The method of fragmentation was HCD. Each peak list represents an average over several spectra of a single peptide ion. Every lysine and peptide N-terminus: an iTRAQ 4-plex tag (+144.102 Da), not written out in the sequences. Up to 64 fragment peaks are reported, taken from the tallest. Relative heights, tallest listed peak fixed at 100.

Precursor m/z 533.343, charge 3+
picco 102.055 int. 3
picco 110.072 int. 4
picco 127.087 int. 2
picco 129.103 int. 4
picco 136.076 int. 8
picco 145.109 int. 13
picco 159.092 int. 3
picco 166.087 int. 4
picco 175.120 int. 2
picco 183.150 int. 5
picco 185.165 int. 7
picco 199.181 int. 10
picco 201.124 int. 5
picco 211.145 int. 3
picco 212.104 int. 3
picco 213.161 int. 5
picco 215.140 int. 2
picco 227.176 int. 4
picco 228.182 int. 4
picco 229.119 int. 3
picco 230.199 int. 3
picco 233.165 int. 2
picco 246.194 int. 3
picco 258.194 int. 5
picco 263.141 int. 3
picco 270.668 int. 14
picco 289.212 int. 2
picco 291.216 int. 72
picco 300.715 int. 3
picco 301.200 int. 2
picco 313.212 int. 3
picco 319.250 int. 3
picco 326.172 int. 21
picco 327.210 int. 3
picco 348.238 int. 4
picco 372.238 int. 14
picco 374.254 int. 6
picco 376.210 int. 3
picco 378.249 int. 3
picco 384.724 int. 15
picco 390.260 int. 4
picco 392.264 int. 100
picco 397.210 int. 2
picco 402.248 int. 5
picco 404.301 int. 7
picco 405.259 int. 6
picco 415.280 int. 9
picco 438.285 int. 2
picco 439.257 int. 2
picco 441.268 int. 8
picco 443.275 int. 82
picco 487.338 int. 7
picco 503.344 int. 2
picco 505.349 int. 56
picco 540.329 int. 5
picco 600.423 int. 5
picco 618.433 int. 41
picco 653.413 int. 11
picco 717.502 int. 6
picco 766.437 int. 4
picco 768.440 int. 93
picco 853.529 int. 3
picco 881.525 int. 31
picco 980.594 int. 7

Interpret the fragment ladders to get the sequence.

Charge 3+ and m/z 533.343 put the neutral mass of the precursor at 1597.007 Da.

y ladder as read from the C-terminus, with water plus a proton (19.018) as the base:
y1 291.216: +272.198 = K(+144.10)
y2 392.264: +101.048 = T
y3 505.349: +113.085 = L/I
y4 618.433: +113.084 = L/I
y5 717.502: +99.069 = V
Remainder from the last y ion to MH+: 880.51 = a stretch of undetermined residues

The b series is read from the N-terminus and starts from a proton (1.007):
b1 258.194: +257.187 = L/I with the terminal +144.10
b2 372.238: +114.044 = N
b3 443.275: +71.037 = A
b4 540.329: +97.054 = P
b5 653.413: +113.084 = L/I
b6 768.440: +115.027 = D
b7 881.525: +113.085 = L/I
b8 980.594: +99.069 = V

We match the spectrum to INAPIDLVLLTK, calculated mass 1597.006 Da. Note that the steps do not separate L from I.

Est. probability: 99%
Assigned peaks:
  145.109 whole tag
  183.150 int(PI-CO)
  185.165 int(LV-CO)
  199.181 int(LL-CO)
  201.124 int(ID-CO)
  211.145 int(PI)
  213.161 int(LV)
  215.140 int(LT)
  227.176 int(LL)
  229.119 int(ID)
  230.199 a1+
  258.194 b1+
  291.216 y1+
  300.715 y4-H2O++
  326.172 int(PID)
  372.238 b2+
  374.254 y2-H2O+
  392.264 y2+
  397.210 int(APID)
  415.280 a3+
  439.257 int(PIDL)
  441.268 int(IDLV)
  443.275 b3+
  487.338 y3-H2O+
  505.349 y3+
  540.329 b4+
  600.423 y4-H2O+
  618.433 y4+
  653.413 b5+
  717.502 y5+
  768.440 b6+
  853.529 a7+
  881.525 b7+
  980.594 b8+